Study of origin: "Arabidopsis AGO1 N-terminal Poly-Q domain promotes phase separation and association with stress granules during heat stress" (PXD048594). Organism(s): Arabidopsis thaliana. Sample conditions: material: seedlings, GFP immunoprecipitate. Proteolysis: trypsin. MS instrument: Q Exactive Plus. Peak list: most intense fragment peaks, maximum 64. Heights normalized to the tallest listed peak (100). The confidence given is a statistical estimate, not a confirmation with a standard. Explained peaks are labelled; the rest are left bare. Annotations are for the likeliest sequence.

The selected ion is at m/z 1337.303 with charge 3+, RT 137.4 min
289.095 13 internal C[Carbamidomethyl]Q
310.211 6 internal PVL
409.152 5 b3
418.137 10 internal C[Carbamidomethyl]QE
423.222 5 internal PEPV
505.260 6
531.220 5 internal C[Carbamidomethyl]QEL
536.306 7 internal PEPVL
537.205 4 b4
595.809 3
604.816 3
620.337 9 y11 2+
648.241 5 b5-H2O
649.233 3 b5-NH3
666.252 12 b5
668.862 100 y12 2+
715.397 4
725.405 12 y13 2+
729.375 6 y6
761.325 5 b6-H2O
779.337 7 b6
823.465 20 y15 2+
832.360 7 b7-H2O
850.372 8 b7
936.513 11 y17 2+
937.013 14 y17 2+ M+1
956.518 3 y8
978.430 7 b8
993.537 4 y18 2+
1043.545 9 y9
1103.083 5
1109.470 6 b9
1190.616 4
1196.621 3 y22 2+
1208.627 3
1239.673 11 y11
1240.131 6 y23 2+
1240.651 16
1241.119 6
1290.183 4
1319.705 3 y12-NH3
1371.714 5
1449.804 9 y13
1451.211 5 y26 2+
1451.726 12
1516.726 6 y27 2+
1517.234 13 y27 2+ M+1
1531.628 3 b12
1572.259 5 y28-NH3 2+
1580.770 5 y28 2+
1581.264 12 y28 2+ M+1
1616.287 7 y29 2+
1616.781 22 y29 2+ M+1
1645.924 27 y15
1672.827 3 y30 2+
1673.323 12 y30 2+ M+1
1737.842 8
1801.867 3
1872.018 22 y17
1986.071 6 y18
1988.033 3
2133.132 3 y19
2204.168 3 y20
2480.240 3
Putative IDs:
1. TFC[Carbamidomethyl]QELAQMC[Carbamidomethyl]YVSGMAFNPEPVLPPVSARPEQVEK | very strong
Mods: carbamidomethylation on C3 and carbamidomethylation on C10 | Formula: C176H273N45O54S4 | Cleavages seen: 20 of 34 | Precursor neutral mass: 4008.887 Da